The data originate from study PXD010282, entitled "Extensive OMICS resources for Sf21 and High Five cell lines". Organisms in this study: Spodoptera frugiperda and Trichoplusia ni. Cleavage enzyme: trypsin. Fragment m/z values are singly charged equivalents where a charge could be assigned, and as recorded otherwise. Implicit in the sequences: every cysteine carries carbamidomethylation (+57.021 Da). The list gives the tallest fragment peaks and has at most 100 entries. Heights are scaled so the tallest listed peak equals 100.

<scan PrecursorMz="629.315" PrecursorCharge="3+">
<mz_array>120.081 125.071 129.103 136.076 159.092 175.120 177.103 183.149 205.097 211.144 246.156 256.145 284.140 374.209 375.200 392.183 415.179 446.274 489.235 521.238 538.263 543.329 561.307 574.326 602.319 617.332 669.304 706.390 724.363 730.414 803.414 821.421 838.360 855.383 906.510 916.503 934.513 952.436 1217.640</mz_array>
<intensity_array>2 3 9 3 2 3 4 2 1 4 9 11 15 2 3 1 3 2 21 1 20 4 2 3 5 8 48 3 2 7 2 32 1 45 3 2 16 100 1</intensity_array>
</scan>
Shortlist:
* GFKPLYDIPWMYEAR (confidence 99%)
Modifications: none | Formula: C91H128N20O22S | Theoretical neutral mass: 1884.9233 Da | Matched intensity: 91% | Bond coverage: 11 of 14 | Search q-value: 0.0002 | Observed mass: 1884.923 Da
Ion assignments:
120.081 → imm(F)
136.076 → imm(Y)
159.092 → imm(W)
175.120 → y1
177.103 → a2
183.149 → internal PL-CO
205.097 → b2
211.144 → internal PL
246.156 → y2
256.145 → internal PW-CO
284.140 → internal PW
374.209 → internal PLY
375.200 → y3
392.183 → internal LYD
415.179 → internal PWM
489.235 → internal PLYD
521.238 → y4-NH3
538.263 → y4
543.329 → b5
602.319 → internal PLYDI
669.304 → y5
706.390 → b6
803.414 → b7-H2O
821.421 → b7
838.360 → y6-NH3
855.383 → y6
906.510 → a8
916.503 → b8-H2O
934.513 → b8
952.436 → y7
1217.640 → b10